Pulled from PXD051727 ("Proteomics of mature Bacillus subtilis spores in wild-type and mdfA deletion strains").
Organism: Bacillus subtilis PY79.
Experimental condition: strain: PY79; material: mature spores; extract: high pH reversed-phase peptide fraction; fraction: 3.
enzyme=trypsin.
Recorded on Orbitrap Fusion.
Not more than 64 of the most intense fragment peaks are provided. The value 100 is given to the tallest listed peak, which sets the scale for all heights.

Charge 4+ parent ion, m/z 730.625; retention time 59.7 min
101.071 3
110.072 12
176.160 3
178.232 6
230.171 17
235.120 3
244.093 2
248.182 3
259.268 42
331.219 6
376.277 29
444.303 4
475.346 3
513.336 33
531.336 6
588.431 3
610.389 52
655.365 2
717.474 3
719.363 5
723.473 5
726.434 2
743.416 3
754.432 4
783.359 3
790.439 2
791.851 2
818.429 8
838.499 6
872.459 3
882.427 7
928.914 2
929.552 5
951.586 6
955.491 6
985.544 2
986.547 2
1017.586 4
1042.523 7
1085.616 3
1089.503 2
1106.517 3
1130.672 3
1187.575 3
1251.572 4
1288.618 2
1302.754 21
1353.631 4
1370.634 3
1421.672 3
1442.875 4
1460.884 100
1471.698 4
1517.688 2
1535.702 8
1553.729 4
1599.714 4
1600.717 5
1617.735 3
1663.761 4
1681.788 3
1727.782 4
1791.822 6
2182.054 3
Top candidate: (tmt)-GM(ox)M(ox)TTVHSYTNDQQILDLPHK(tmt) [99%]
Chemical formula: C120[13C]8H205N31[15N]2O40S2
Theoretical neutral mass: 2918.4672 Da
Explained intensity: 45%
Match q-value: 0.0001
Observed mass: 2918.471 Da
Fragment matches:
ion	m/z
immonium Q	101.071
immonium H	110.072
cleaved tag	230.171
y1	376.277
y2	513.336
y3	610.389
b5-64	719.363
y4	723.473
b5	783.359
b6-64	818.429
y5	838.499
b6	882.427
y6	951.586
b7-64	955.491
b8-64	1042.523
b8	1106.517
b9-18	1251.572
b10	1370.634
b12-64	1535.702
b12	1599.714
b12 isotope	1600.717
b13-64	1663.761
b14-64	1791.822